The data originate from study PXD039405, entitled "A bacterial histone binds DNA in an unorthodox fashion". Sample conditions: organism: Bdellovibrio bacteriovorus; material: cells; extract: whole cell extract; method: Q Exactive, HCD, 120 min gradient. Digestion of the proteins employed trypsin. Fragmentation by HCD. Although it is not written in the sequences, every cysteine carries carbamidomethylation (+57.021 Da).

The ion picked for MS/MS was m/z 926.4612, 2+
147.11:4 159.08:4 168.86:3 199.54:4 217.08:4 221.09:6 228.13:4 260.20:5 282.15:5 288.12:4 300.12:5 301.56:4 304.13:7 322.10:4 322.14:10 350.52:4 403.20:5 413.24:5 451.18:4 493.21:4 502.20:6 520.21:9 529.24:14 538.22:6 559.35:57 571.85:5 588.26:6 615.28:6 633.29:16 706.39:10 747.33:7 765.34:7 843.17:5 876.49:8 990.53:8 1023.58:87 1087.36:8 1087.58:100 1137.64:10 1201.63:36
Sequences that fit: {"YGTESLNPNGLM[Oxidation]PTTLK": 0.99}
Monoisotopic mass: 1850.9084 Da
Source protein: Delta-aminolevulinic acid dehydratase (B9G79_02255, A0A1Z3N4R8)
Position in protein: 89-105
Organism: Bdellovibrio bacteriovorus
Observed mass: 1850.908 Da
Residues whose order the peaks leave open: Y1-G2, G10-M12, P13-T15
Annotation: 147.11 y1, 159.08 internal GT, 217.08 internal ES, 221.09 b2, 228.13 internal LN, 260.20 y2, 288.12 internal GTE, 304.13 b3-H2O, 322.14 b3, 413.24 internal PTTL, 451.18 b4, 520.21 b5-H2O, 529.24 internal PNGLM[Oxidation], 538.22 b5, 559.35 y5, 633.29 b6-H2O, 747.33 b7-H2O, 765.34 b7, 876.49 y8, 990.53 y9, 1023.58 y10-CH4SO, 1087.58 y10, 1201.63 y11